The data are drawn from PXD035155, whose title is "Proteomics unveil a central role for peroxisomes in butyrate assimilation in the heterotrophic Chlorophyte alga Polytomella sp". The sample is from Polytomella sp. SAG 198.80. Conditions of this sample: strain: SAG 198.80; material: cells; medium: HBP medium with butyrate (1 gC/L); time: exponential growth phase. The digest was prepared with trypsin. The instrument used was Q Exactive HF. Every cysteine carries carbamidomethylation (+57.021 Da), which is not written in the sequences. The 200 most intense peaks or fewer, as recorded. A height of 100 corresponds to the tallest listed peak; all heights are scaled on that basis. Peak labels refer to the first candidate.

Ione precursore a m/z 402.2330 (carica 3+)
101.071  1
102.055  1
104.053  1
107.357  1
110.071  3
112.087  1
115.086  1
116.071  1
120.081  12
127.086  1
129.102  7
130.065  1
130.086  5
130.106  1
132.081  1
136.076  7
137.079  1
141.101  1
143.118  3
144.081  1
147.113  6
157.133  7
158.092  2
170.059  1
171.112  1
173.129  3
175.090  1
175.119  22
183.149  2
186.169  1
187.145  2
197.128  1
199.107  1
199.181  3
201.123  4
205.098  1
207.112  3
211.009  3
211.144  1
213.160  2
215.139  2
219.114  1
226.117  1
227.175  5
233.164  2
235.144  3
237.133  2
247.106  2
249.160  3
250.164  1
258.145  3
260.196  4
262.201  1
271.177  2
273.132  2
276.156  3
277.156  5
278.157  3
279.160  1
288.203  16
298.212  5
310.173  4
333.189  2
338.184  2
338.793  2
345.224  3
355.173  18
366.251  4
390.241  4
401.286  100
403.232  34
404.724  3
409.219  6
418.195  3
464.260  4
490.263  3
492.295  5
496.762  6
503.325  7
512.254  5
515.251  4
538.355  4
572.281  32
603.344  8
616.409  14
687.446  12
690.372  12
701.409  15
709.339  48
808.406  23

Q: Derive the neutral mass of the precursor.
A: First m/z − 1.00728, then × 3: 1203.677 Da.

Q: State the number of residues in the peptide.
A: Length: 10 residues.

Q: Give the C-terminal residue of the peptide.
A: Arginine (R).

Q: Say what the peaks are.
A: y1 +R (175.12); y3 +YA (409.22); y4 +Y (572.28); y5 +H (709.34); y5++ (355.17); y6 +V (808.41); y8++ +AL (496.76); b2 +VL (213.16); y1-NH3 (158.09); LAL internal (298.21); imm(H) (110.07); imm(R-NH3) (112.09); imm(Y) (136.08); imm(Y) isotope (137.08)

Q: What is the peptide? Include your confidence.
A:
* VLALVHYYAR (0.99)

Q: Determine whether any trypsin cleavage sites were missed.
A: It has none.